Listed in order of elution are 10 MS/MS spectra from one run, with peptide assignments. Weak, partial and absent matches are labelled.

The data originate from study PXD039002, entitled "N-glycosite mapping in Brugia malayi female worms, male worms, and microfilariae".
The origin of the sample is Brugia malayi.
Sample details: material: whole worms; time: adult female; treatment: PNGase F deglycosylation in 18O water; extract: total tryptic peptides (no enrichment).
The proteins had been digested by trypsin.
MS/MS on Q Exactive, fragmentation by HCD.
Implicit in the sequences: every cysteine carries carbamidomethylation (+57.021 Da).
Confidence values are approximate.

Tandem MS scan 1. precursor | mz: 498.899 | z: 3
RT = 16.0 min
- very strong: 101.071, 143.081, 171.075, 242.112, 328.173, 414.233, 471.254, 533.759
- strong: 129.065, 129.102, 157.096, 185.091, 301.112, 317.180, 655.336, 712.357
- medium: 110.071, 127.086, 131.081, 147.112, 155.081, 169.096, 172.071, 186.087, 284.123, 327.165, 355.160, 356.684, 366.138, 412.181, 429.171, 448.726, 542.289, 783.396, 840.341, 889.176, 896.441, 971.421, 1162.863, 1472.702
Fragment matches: 147.112 [y1 +K] | 317.180 [y3 +P[Oxidation]G] | 414.233 [y4 +P] | 471.254 [y5 +G] | 542.289 [y6 +A] | 655.336 [y7 +P[Oxidation]] | 328.173 [y7²⁺] | 712.357 [y8 +G] | 356.684 [y8²⁺] | 783.396 [y9 +A] | 896.441 [y10 +P[Oxidation]] | 448.726 [y10²⁺] | 533.759 [y12²⁺ +P[Oxidation]G] | 129.065 [b2 +GA] | 301.112 [b4 +DG] | 429.171 [b5 +Q] | 840.341 [b10] | 129.102 [y1-H2O] | 101.071 [a2] | 127.086 [internal GP-CO] | 143.081 [internal P[Oxidation]G-CO] | 155.081 [internal GP] | 157.096 [internal P[Oxidation]A-CO] | 171.075 [internal P[Oxidation]G] | 185.091 [internal P[Oxidation]A] | 186.087 [internal GQ] | 242.112 [internal QP[Oxidation]] | 284.123 [internal P[Oxidation]GP[Oxidation]] | 355.160 [internal P[Oxidation]GP[Oxidation]A] | 412.181 [internal QP[Oxidation]GP[Oxidation]]
Candidate: GADGQP[Oxidation]GP[Oxidation]AGP[Oxidation]AGPP[Oxidation]GK
Chance of being right: 75%

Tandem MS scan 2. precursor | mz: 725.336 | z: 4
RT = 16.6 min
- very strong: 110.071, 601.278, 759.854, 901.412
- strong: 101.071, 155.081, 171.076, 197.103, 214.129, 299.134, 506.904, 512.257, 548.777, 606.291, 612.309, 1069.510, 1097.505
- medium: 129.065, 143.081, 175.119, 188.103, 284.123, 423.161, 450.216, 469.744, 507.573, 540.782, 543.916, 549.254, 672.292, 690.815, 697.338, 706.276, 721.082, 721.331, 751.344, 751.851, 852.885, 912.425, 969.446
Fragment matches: 175.119 [y1 +R] | 612.309 [y6] | 469.744 [y9²⁺ +P[Oxidation]GR] | 548.777 [y11²⁺ +GT] | 606.291 [y12²⁺ +D] | 450.216 [y13³⁺ +H] | 759.854 [y15²⁺ +P[Oxidation]G] | 506.904 [y15³⁺] | 852.885 [y17²⁺ +GE] | 901.412 [y18²⁺ +P] | 601.278 [y18³⁺] | 214.129 [b2 +GR] | 512.257 [b5 +P[Oxidation]GQ] | 697.338 [b7 +QG] | 912.425 [b9 +SQ] | 969.446 [b10 +G] | 1097.505 [b11 +Q] | 549.254 [b11²⁺] | 690.815 [b14²⁺ +PGE] | 751.344 [y15-NH3²⁺] | 197.103 [b2-NH3] | 1069.510 [a11] | 721.082 [parent-NH3⁴⁺] | 143.081 [internal P[Oxidation]G-CO] | 155.081 [internal PG] | 171.076 [internal P[Oxidation]G] | 284.123 [internal PGE] | 299.134 [internal P[Oxidation]GQ] | 423.161 [internal P[Oxidation]GHD] | 101.071 [Imm-Q] | 110.071 [Imm-H] | 721.331 [parent-NH3⁴⁺ M+1] | 751.851 [y15-NH3²⁺ M+1]
Candidate: GRP[Oxidation]GQQGSQGQPGEP[Oxidation]GHDGTP[Oxidation]GRP[Oxidation]GPP[Oxidation]GR
Chance of being right: 65%

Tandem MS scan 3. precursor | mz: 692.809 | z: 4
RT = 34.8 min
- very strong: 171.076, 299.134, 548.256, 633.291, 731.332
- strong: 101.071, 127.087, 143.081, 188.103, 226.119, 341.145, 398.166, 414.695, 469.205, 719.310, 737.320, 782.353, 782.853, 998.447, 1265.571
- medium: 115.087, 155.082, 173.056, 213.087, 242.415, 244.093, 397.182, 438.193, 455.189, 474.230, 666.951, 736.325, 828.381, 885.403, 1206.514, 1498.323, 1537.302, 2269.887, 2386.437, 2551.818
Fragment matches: 474.230 [y4] | 731.332 [y7 +P[Oxidation]GS] | 828.381 [y8 +P] | 414.695 [y8²⁺] | 885.403 [y9 +G] | 998.447 [y10 +P[Oxidation]] | 548.256 [y11²⁺ +P] | 1265.571 [y13 +P[Oxidation]G] | 633.291 [y13²⁺] | 782.353 [y16²⁺ +P[Oxidation]GQ] | 155.082 [b2 +GP] | 737.320 [b8] | 1206.514 [y26-NH3²⁺] | 719.310 [b8-H2O] | 127.087 [a2] | 143.081 [internal P[Oxidation]G-CO] | 171.076 [internal P[Oxidation]G] | 173.056 [internal DG] | 213.087 [internal PD] | 226.119 [internal PQ] | 244.093 [internal GAD] | 299.134 [internal P[Oxidation]GQ] | 341.145 [internal PGAD] | 398.166 [internal QGPD] | 469.205 [internal P[Oxidation]GQP[Oxidation]G] | 101.071 [Imm-Q] | 782.853 [y16²⁺ M+1]
Candidate: GPQGPDGQPGADGAP[Oxidation]GQP[Oxidation]GPP[Oxidation]GPP[Oxidation]GSP[Oxidation]GER
Chance of being right: 35%

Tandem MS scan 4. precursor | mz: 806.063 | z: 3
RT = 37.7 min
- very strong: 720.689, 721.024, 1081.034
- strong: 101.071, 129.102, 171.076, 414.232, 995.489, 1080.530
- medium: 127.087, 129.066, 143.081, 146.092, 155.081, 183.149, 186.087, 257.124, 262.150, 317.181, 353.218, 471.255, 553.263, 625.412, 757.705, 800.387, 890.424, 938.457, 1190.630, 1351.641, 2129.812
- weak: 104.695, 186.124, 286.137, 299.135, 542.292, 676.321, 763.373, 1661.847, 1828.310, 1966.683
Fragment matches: 317.181 [y3 +P[Oxidation]GK] | 414.232 [y4 +P] | 471.255 [y5 +G] | 542.292 [y6 +A] | 938.457 [y10] | 995.489 [y11 +G] | 1351.641 [y15] | 676.321 [y15²⁺] | 890.424 [y20²⁺] | 1080.530 [y24²⁺] | 720.689 [y24³⁺] | 763.373 [y25³⁺ +Q] | 129.066 [b2 +AG] | 257.124 [b3 +Q] | 129.102 [y1-H2O] | 186.124 [y2-H2O] | 101.071 [a2] | 800.387 [parent-NH3³⁺] | 286.137 [internal IGD] | 299.135 [internal GQP[Oxidation]] | 553.263 [internal P[Oxidation]GPIGD] | 721.024 [y24³⁺ M+1] | 1081.034 [y24²⁺ M+1]
Candidate: AGQP[Oxidation]GPIGDAGKP[Oxidation]GSVGPP[Oxidation]GEAGPP[Oxidation]GK
Chance of being right: 35%

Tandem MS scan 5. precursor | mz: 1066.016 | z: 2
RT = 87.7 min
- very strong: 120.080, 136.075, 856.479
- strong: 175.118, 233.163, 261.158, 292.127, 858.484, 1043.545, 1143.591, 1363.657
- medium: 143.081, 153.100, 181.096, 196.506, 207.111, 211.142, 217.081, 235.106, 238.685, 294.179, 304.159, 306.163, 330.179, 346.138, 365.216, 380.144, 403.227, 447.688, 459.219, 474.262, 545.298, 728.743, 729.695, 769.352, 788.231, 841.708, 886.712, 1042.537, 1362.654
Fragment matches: 175.118 [y1 +R] | 304.159 [y2 +E] | 403.227 [y3 +V] | 474.262 [y4 +A] | 545.298 [y5 +A] | 856.479 [y8 +PLT] | 1042.537 [y10 +GE] | 1143.591 [y11 +T] | 261.158 [b2 +LF] | 330.179 [b3-H2O] | 459.219 [b4-H2O] | 233.163 [a2] | 143.081 [internal AA] | 207.111 [internal FS-CO] | 211.142 [internal PL] | 217.081 [internal SE] | 235.106 [internal FS] | 292.127 [internal YQ] | 380.144 [internal SEY] | 120.080 [Imm-F] | 136.075 [Imm-Y] | 1043.545 [y10 M+1]
Candidate: LFSEYQSMTGEPLTAAVER via the M+2 peak
Chance of being right: 99%

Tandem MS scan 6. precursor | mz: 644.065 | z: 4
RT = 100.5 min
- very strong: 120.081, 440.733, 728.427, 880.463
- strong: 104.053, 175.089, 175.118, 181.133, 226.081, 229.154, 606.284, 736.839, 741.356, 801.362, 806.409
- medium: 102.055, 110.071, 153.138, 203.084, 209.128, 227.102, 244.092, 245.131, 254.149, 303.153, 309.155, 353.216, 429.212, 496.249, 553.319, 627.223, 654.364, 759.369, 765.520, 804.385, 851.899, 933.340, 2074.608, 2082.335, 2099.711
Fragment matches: 175.118 [y1 +R] | 553.319 [y4 +QHI] | 654.364 [y5 +T] | 880.463 [y7 +PE] | 440.733 [y7²⁺] | 606.284 [y10²⁺ +SDE] | 736.839 [y12²⁺ +NF] | 801.362 [y13²⁺ +E] | 203.084 [b2 +MA] | 759.369 [b8] | 496.249 [y8-H2O²⁺] | 741.356 [b8-H2O] | 175.089 [a2] | 226.081 [internal EN-H2O] | 227.102 [internal EP] | 244.092 [internal EN] | 102.055 [Imm-E] | 104.053 [Imm-M] | 110.071 [Imm-H] | 120.081 [Imm-F]
Candidate: MALN[Deamidated]GIGTIVENFSDEPETQHIR via the M+1 peak
Chance of being right: 90%

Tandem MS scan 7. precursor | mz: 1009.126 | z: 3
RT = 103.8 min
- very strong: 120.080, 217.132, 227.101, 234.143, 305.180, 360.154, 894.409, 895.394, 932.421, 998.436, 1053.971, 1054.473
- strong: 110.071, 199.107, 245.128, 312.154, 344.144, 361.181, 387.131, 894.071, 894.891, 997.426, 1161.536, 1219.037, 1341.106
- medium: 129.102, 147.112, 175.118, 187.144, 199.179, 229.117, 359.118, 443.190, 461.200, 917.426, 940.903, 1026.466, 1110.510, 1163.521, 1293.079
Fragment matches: 147.112 [y1 +K] | 234.143 [y2 +S] | 305.180 [y3 +A] | 1026.466 [y9] | 1163.521 [y10 +H] | 997.426 [y17²⁺] | 1053.971 [y18²⁺ +I] | 1110.510 [y19²⁺ +I] | 894.071 [y23³⁺] | 932.421 [y24³⁺ +D] | 229.117 [b2 +ID] | 344.144 [b3 +D] | 917.426 [b8] | 129.102 [y1-H2O] | 359.118 [internal NDE] | 360.154 [internal DPF] | 461.200 [internal PFDT] | 110.071 [Imm-H] | 120.080 [Imm-F] | 894.409 [y23³⁺ M+1] | 1054.473 [y18²⁺ M+1]
Candidate: IDDPFDTIINDEQMNVHEDYNTVASK via the M+2 peak
Chance of being right: 90%

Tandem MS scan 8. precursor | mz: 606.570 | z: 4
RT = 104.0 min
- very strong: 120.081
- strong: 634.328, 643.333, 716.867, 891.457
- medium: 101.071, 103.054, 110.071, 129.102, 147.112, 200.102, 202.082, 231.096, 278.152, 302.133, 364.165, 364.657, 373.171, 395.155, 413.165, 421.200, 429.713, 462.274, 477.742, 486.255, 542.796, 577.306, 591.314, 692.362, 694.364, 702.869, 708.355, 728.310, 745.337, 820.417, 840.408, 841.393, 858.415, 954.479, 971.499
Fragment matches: 147.112 [y1 +K] | 278.152 [y2 +M] | 462.274 [y4 +AL] | 591.314 [y5 +E] | 692.362 [y6 +T] | 820.417 [y7 +Q] | 891.457 [y8 +A] | 745.337 [b6] | 373.171 [b6²⁺] | 858.415 [b7 +I] | 429.713 [b7²⁺] | 971.499 [b8 +L] | 486.255 [b8²⁺] | 542.796 [b9²⁺ +L] | 643.333 [b11²⁺ +SN] | 716.867 [b12²⁺ +F] | 129.102 [y1-H2O] | 728.310 [b6-NH3] | 364.165 [b6-H2O²⁺] | 364.657 [b6-NH3²⁺] | 840.408 [b7-H2O] | 841.393 [b7-NH3] | 421.200 [b7-NH3²⁺] | 954.479 [b8-NH3] | 477.742 [b8-NH3²⁺] | 577.306 [b10-H2O²⁺] | 634.328 [b11-H2O²⁺] | 708.355 [b12-NH3²⁺] | 101.071 [a1] | 200.102 [internal AQ] | 202.082 [internal SN] | 231.096 [internal TE] | 302.133 [internal TEA] | 110.071 [Imm-H] | 120.081 [Imm-F]
Candidate: QNLHHDILLSNFVAQTEALMK via the M+1 peak
Chance of being right: 99%

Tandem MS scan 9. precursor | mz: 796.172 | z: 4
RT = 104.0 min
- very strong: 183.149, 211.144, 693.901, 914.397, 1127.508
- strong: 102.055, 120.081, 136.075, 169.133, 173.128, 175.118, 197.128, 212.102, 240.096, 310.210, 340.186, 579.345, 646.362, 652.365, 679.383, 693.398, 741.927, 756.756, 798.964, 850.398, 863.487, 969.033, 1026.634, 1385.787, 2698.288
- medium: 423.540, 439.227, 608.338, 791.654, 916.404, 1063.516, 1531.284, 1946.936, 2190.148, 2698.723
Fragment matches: 175.118 [y1 +R] | 439.227 [y3 +TY] | 914.397 [y7] | 1127.508 [y9 +NV] | 211.144 [b2 +IP] | 310.210 [b3 +V] | 1026.634 [b10] | 579.345 [b11²⁺ +M] | 1385.787 [b13 +ID] | 693.398 [b13²⁺] | 741.927 [b14²⁺ +P] | 850.398 [y7-CH4SO] | 1063.516 [y9-CH4SO] | 969.033 [b18-NH3²⁺] | 183.149 [a2] | 169.133 [internal PV-CO] | 197.128 [internal PV] | 340.186 [internal PLE] | 102.055 [Imm-E] | 136.075 [Imm-Y] | 693.901 [b13²⁺ M+1]
Candidate: IPVIGRPPPVMIDPLEQTVNVNDM[Oxidation]VTYR via the M+2 peak
Chance of being right: 90%

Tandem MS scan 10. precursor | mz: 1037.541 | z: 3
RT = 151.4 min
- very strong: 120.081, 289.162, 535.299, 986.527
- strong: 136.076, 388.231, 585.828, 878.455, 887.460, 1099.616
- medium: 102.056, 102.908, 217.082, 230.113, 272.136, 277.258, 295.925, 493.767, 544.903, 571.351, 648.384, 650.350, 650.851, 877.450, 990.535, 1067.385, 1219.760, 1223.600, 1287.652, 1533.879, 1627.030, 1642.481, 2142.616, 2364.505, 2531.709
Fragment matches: 289.162 [y2 +NR] | 388.231 [y3 +V] | 535.299 [y4 +F] | 648.384 [y5 +I] | 877.450 [y7 +DN] | 990.535 [y8 +L] | 887.460 [b7] | 986.527 [b8 +V] | 493.767 [b8²⁺] | 1099.616 [b9 +I] | 585.828 [b10²⁺ +A] | 650.350 [b11²⁺ +E] | 1287.652 [b22²⁺] | 272.136 [y2-NH3] | 102.056 [a1] | 217.082 [internal SE] | 230.113 [internal TQ] | 120.081 [Imm-F] | 136.076 [Imm-Y] | 650.851 [b11²⁺ M+1] | 878.455 [y7 M+1]
Candidate: EIRPDIYVIAELFTQSENLDNIFVNR via the M+2 peak
Chance of being right: 90%